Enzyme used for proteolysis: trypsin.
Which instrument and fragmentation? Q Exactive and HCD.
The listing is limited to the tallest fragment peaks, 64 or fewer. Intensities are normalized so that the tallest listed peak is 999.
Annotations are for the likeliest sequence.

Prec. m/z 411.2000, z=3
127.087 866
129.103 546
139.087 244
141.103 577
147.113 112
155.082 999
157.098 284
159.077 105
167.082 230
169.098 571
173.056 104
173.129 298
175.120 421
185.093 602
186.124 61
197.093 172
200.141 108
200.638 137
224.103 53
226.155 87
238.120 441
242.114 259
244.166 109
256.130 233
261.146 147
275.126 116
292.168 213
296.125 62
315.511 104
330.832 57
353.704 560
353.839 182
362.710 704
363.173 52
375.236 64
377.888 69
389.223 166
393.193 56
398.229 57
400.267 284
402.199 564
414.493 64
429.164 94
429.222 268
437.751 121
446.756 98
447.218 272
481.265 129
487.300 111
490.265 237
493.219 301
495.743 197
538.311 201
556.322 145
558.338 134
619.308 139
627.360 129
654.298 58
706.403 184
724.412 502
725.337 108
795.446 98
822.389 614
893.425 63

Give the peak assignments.
y1 +R 175.12, y3 +PK 400.27, y3 2+ 200.64, y4 +S 487.30, y5 +S(ph) 654.30, y6 +A 725.34, y6 2+ 363.17, y7 +P 822.39, y8 +A 893.43, y8 2+ 447.22, y9 2+ +P 495.74, y9 3+ 330.83, b2 +GP 155.08, b3 +S 242.11, y5-H3PO4 556.32, y6-H3PO4 627.36, y7-H3PO4 724.41, y7-H3PO4 2+ 362.71, y8-H3PO4 795.45, y8-H3PO4 2+ 398.23, y9-H3PO4 2+ 446.76, b3-H2O 224.10, a2 127.09, internal PA-CO 141.10, internal PS-CO 157.10, internal PS-H2O 167.08, internal PA 169.10, internal PS 185.09, internal PK 226.16, internal SPA-H2O 238.12, internal SPA 256.13

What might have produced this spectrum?
GPSPAPAS(ph)SPKR (probable) / GPSPAPASS(ph)PKR (outside chance)
The doubt is over which residue is modified.